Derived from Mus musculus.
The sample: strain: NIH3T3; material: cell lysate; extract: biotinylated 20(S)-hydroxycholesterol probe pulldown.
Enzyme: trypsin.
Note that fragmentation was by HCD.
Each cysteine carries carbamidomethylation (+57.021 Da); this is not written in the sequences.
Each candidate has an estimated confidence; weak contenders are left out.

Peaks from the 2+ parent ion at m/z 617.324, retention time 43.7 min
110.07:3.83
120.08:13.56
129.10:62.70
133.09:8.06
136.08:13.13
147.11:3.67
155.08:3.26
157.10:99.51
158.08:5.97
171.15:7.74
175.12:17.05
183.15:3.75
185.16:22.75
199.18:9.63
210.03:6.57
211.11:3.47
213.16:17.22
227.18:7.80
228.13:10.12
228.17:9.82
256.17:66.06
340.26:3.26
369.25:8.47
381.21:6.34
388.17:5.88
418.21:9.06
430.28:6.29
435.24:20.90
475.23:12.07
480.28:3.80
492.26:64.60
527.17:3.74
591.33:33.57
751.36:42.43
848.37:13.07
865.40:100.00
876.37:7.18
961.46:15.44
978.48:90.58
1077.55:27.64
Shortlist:
  [Carbamyl]-LVLNCVGPYR (prob. 90%)
PTMs: carbamylation on the N-terminus; Calculated monoisotopic mass: 1232.6336 Da; Intensity explained: 88%; Backbone bonds with an ion: 8 of 9; Source protein: Saccharopine dehydrogenase-like oxidoreductase (Sccpdh, Q8R127); Measured neutral mass: 1232.633 Da
Interpreted peaks: y1 (175.12); y3 (435.24); y4 (492.26); y5 (591.33); y6 (751.36); y7 (865.40); y8 (978.48); y9 (1077.55); b1 (157.10); b2 (256.17); b3 (369.25); y3-NH3 (418.21); y4-NH3 (475.23); y7-NH3 (848.37); y8-NH3 (961.46); a1 (129.10); a2 (228.17); GP internal (155.08); VL-CO internal (185.16); VL internal (213.16); LN internal (228.13); LNC internal (388.17); Y immonium (136.08)